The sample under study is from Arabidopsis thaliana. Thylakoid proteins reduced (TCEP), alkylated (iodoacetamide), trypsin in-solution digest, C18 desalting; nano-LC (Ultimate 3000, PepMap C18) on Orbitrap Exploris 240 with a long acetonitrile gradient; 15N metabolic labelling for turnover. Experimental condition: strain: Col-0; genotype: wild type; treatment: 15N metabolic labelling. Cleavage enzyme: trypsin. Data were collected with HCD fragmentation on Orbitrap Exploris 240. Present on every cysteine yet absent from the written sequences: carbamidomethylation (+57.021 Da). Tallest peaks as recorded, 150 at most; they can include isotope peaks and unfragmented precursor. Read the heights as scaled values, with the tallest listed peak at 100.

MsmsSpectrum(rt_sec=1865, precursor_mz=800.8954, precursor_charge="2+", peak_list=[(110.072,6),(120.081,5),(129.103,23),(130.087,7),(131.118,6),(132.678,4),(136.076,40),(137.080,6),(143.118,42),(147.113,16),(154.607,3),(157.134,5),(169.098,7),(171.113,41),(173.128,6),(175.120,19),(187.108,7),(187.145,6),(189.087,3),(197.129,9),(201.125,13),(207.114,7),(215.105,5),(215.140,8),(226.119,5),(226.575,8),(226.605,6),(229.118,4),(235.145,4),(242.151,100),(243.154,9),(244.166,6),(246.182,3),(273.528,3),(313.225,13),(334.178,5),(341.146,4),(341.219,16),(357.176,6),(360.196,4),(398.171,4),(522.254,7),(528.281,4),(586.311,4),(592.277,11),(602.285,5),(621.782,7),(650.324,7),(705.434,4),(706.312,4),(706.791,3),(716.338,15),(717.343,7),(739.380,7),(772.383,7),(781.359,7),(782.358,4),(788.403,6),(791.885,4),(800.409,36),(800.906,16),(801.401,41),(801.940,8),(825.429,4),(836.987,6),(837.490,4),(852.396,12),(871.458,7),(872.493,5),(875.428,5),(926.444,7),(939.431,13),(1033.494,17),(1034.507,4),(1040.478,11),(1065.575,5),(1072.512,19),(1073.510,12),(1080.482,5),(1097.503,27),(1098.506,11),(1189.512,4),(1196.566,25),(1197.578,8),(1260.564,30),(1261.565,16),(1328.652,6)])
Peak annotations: {"129.103": "y(1)-H2O+", "130.087": "y(1)-NH3+", "136.076": "Y immonium", "137.080": "Y immonium 13C", "143.118": "a(2)+", "147.113": "y(1)+", "171.113": "b(2)+", "189.087": "internal-TS", "242.151": "b(3)+", "243.154": "b(3)+ 13C", "246.182": "y(2)+", "313.225": "a(4)+", "334.178": "internal-AVY", "341.219": "b(4)+", "621.782": "y(11)-H2O++", "650.324": "y(5)+", "781.359": "y(6)+", "782.358": "y(6)+ 13C", "788.403": "y(7)-CH4SO+", "791.885": "precursor-H2O++", "852.396": "y(7)+", "875.428": "y(8)-CH4SO+", "939.431": "y(8)+", "1040.478": "y(9)+", "1080.482": "y(10)-NH3+", "1097.503": "y(10)+", "1098.506": "y(10)+ 13C", "1196.566": "y(11)-CH4SO+", "1197.578": "y(11)-CH4SO+ 13C", "1260.564": "y(11)+", "1261.565": "y(11)+ 13C"}
Matches:
* AVAVYGTSAMQEM[Oxidation]VK	probable
Modified residues: oxidation on M13; Formula: C68H113N17O23S2; Error: +7.9 ppm; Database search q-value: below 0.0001; Measured neutral mass: 1599.776 Da